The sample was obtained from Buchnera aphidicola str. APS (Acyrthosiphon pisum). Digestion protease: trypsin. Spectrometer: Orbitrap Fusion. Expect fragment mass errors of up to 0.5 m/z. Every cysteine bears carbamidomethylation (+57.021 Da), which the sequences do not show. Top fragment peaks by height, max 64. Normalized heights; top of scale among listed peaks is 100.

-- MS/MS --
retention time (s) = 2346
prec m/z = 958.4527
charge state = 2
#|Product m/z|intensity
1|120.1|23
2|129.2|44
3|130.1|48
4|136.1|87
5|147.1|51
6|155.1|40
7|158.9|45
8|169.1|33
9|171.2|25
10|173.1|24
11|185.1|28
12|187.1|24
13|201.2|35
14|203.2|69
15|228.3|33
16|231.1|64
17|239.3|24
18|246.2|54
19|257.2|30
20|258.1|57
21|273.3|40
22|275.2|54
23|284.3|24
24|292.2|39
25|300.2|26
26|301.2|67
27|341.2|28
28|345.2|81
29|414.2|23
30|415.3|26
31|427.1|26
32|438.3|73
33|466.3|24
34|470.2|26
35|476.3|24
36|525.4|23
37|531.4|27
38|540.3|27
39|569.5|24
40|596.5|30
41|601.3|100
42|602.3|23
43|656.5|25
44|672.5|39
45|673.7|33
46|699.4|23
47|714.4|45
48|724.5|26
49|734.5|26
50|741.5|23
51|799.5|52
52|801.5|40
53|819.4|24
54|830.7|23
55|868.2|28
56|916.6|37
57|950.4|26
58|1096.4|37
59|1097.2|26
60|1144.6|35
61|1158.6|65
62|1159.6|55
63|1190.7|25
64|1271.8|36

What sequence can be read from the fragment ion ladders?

For precursor m/z 958.4527 and charge 2+: neutral mass 1914.891 Da.

Beginning at water plus a proton (19.018), read the y ions from the C-terminus:
y1 147.1: +128.1 = K/Q
y2 275.2: +128.1 = K/Q
y3 438.3: +163.1 = Y
y4 601.3: +163.0 = Y
y5 714.4: +113.1 = L/I
y6 801.5: +87.1 = S
y7 916.6: +115.1 = D
y9 1158.6: +242.0 = a gap consistent with E + L/I, or K/Q + N
y10 1271.8: +113.2 = L/I
Subtracting the last y ion from MH+: 644.1 = a gap (residues unknown)

b ladder as read from the N-terminus, with a proton (1.007) as the base:
b2 231.1: +230.1 = a gap consistent with D + D, or E + T, or M + V
b3 345.2: +114.1 = N
b4 531.4: +186.2 = W

The complement of y 1271.8 lies 113.7 from b 531.4: N

Partial sequence: (230.1 Da)NWNL(242.0 Da)DSLYY(K/Q)(K/Q). Leu and Ile weigh the same, so both are written L.

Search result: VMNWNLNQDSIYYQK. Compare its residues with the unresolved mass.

230.1 = VM (calculated 230.109)
242.0 = NQ (calculated 242.102)
Its calculated mass is 1914.893 Da, and the precursor gives 1914.891.

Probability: 0.99
Fragment assignments:
| m/z | ion |
|---|---|
| 129.2 | y1-H2O |
| 136.1 | immonium Y |
| 147.1 | y1 |
| 158.9 | immonium W |
| 203.2 | a2 |
| 231.1 | b2 |
| 257.2 | y2-H2O |
| 275.2 | y2 |
| 345.2 | b3 |
| 438.3 | y3 |
| 531.4 | b4 |
| 601.3 | y4 |
| 602.3 | y4 iso1 |
| 714.4 | y5 |
| 801.5 | y6 |
| 916.6 | y7 |
| 1158.6 | y9 |
| 1159.6 | y9 iso1 |
| 1271.8 | y10 |